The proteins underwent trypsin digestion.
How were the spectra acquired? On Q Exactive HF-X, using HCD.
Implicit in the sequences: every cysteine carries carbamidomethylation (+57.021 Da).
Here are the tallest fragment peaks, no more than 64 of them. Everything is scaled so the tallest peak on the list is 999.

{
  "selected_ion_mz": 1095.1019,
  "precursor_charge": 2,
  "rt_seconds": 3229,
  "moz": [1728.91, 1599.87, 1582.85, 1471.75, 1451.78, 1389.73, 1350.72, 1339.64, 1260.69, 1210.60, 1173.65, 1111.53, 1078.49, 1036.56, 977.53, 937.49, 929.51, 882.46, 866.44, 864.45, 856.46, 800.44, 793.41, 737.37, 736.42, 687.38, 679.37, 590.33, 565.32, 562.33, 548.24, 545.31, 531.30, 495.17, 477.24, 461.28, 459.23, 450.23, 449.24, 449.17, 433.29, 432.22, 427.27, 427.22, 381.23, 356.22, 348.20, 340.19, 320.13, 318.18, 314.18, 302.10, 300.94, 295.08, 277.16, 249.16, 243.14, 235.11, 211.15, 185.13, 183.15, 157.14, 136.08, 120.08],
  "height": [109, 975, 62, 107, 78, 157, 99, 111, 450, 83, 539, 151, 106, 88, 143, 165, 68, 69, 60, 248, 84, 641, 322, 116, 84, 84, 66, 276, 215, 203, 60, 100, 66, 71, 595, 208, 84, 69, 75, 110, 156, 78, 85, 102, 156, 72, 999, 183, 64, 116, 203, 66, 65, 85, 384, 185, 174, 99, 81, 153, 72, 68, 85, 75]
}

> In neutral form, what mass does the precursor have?
It is 2188.189 Da, since (m/z − 1.00728) × 2 gives that value.

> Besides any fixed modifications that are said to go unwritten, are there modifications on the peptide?
The answer is no.

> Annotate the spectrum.
y3 +PHK 381.23, y5 +PS 565.32, y8 +GGN 793.41, y9 +A 864.45, y10 +L 977.53, y12 +PV 1173.65, y13 +S 1260.69, y14 +E 1389.73, y16 +PL 1599.87, y16(2+) 800.44, y17 +E 1728.91, b2 +IY 277.16, b3 +A 348.20, b4 +L 461.28, b5 +E 590.33, b6 +P 687.38, b8 +LE 929.51, y16-17 1582.85, a2 249.16, a4 433.29, a5 562.33, internal AL-28 157.14, internal PL-28 183.15, internal AL 185.13, internal PL 211.15, internal YA 235.11, internal LE 243.14, internal ALE 314.18, internal LEP 340.19, internal YALE 477.24, imm Y 136.08

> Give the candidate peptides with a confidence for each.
{"IYALEPLESPVLAGGNPSPHK": "99%"}

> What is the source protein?
Cysteine synthase (cysK, A0A2X0PVX8, Brochothrix thermosphacta), residues 199 to 219.

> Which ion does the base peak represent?
m/z 348.20 represents b3, namely the first 3 residues (IYA), charge 1+.